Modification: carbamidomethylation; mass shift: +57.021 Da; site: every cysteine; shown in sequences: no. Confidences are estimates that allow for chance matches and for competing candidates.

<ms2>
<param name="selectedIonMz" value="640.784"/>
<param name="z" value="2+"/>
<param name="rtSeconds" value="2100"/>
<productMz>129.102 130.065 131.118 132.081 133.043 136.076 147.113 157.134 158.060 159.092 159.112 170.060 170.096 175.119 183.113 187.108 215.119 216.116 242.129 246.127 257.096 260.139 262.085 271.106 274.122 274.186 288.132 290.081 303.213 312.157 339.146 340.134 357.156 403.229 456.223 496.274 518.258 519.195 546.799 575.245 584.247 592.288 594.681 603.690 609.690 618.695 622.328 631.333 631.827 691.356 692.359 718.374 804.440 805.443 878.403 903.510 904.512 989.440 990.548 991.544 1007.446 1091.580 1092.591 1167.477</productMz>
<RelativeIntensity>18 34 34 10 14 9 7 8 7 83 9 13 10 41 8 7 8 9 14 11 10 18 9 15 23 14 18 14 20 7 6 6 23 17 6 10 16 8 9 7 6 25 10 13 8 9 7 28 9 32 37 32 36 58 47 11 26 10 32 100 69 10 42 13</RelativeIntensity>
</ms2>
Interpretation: LCECSIDEVR
Match confidence: almost certain
Mods: only the fixed ones
Monoisotopic mass: 1279.5537 Da
Matched intensity: 24%
From protein: Integrin beta (LOC127368572, A0A8P4KA38)
Protein's organism: Dicentrarchus labrax
Neutral mass: 1279.553 Da
Order taken from the database: S5-I6
Ions assigned: 175.119 (y1); 274.186 (y2); 403.229 (y3); 518.258 (y4); 718.374 (y6); 878.403 (y7); 1007.446 (y8); 1167.477 (y9); 584.247 (y9^2+); 274.122 (b2); 989.440 (y8-H2O); 246.127 (a2); 133.043 (immonium C(cam))

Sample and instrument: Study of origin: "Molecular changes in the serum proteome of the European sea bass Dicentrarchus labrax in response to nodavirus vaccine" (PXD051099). The sample originates from Dicentrarchus labrax. The peptides come from proteins digested with trypsin. The experiment used Orbitrap Exploris 480 as its mass spectrometer.